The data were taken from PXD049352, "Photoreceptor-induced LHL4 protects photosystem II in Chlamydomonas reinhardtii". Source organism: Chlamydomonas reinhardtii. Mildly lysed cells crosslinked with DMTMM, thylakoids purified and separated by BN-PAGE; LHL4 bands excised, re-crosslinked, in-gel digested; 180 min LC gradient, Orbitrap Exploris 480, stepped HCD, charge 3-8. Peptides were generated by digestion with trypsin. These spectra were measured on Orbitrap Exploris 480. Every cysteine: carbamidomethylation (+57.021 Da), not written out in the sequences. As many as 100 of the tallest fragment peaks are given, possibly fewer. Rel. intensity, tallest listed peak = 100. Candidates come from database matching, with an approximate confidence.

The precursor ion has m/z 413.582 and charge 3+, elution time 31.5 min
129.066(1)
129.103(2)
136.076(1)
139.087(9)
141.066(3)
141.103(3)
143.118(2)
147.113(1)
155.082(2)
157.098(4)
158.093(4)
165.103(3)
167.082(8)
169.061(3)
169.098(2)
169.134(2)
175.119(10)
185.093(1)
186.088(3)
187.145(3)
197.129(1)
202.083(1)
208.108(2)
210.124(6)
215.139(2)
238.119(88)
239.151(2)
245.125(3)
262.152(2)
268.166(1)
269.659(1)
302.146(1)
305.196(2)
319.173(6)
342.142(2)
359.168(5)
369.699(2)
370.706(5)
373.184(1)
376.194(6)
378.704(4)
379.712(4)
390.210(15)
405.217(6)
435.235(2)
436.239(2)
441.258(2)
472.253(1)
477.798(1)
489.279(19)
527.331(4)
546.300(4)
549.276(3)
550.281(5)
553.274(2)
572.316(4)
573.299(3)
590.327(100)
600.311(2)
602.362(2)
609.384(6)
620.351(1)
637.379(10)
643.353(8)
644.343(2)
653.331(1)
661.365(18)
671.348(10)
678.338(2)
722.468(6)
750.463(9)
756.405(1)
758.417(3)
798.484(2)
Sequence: GQVRPVIVAGSR (confidence 0.99)
Chemical formula: C53H95N19O15
Theoretical neutral mass: 1237.7255 Da
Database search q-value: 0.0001
Taxon: Chlamydomonas reinhardtii
Residues whose order the peaks leave open: G1-Q2
Explained peaks:
y1: 175.12
y2: 262.15
y3: 319.17
y4: 390.21
y5: 489.28
y6: 602.36
y8: 798.48
y9^2+: 477.80
y10^2+: 527.33
b2: 186.09
b4: 441.26
b5^2+: 269.66
b6: 637.38
b7: 750.46
y2-NH3: 245.13
y3-NH3: 302.15
y4-NH3: 373.18
y5-NH3: 472.25
b2-NH3: 169.06
b6-NH3: 620.35
a2: 158.09
a6: 609.38
a7: 722.47